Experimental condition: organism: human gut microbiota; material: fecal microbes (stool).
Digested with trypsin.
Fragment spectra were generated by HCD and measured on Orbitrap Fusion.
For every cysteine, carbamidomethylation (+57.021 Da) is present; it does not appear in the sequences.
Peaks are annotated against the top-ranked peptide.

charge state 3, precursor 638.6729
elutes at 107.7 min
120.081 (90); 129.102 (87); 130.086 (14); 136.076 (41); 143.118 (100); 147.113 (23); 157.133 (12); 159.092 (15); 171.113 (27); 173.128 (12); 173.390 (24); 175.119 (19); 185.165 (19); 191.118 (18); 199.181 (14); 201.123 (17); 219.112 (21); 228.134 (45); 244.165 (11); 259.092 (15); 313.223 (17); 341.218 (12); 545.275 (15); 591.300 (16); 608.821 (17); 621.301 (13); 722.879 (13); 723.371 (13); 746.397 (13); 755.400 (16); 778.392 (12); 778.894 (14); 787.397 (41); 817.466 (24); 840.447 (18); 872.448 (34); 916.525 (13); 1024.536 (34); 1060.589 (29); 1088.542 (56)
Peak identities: a2 = 143.118 | y9 = 1088.542 | b3 = 228.134 | y13++ = 787.397 | y9-CH4SO = 1024.536 | y15++ = 872.448 | b2 = 171.113 | y1 = 175.119 | y15-CH4SO++ = 840.447 | a4 = 313.223 | y10++ = 608.821 | y13-CH4SO++ = 755.400 | y13-H2O++ M+1 = 778.894 | y12++ = 722.879 | y5 = 621.301 | y13-H2O++ = 778.392 | b4 = 341.218
Putative peptide: GLGIEEVKPEQIM[Oxidation]EVAR [99%]
Chemical formula: C82H140N22O28S
Error: +2.1 ppm
Bond coverage: 8 of 16